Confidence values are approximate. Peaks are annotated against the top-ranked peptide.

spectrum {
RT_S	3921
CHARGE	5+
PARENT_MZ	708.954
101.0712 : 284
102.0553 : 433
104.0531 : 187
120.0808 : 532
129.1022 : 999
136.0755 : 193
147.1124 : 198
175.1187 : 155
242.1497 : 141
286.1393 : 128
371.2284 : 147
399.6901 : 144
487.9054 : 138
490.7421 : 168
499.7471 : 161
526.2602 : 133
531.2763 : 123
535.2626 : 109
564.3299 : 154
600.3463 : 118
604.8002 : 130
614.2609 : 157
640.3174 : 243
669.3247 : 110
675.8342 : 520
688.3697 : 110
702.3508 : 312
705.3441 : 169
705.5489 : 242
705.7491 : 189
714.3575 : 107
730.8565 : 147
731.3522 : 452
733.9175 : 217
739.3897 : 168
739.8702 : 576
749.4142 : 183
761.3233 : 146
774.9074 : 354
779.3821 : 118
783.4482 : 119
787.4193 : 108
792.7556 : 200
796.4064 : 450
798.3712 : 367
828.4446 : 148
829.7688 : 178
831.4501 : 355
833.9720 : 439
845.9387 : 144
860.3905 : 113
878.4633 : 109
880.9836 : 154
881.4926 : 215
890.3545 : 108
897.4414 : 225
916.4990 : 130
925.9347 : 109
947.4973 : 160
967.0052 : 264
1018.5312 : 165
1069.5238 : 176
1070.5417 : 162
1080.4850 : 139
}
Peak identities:
  147.1124 y(1)+ +K
  564.3299 y(4)+ +NFR
  1080.4850 y(8)+
  604.8002 y(9)++ +K
  640.3174 y(10)++ +A
  675.8342 y(11)++ +A
  739.8702 y(12)++ +Q
  796.4064 y(13)++ +L
  531.2763 y(13)+++
  845.9387 y(14)++ +V
  967.0052 y(16)++ +EL
  792.7556 y(20)+++
  878.4633 y(22)+++ +EQ
  925.9347 b(15)++
  129.1022 y(1)-H2O+
  730.8565 y(12)-H2O++
  731.3522 y(12)-NH3++
  614.2609 b(5)-H2O+
  761.3233 b(6)-H2O+
  860.3905 b(14)-H2O++
  102.0553 a(1)+
  705.3441 precursor-H2O^5
  705.5489 precursor-NH3^5
  242.1497 internal LQ
  371.2284 internal LKE
  101.0712 Q immonium
  104.0531 M immonium
  120.0808 F immonium
  705.7491 precursor-NH3^5 isotope
Proposed sequence: EMKQDFEEQMALKELVLQAAKEEEENFRK
Chance of being right: 0.90
Modified residues: none; Formula: C153H246N40O52S2; Protein match: Meiosis-specific nuclear structural protein 1 (MNS1, Q8NEH6); Residues: 349-377; Taxon: Homo sapiens

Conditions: Sample species: Homo sapiens. Sample conditions: material: ejaculated spermatozoa. The sample was digested using trypsin. Fragmentation was carried out by HCD.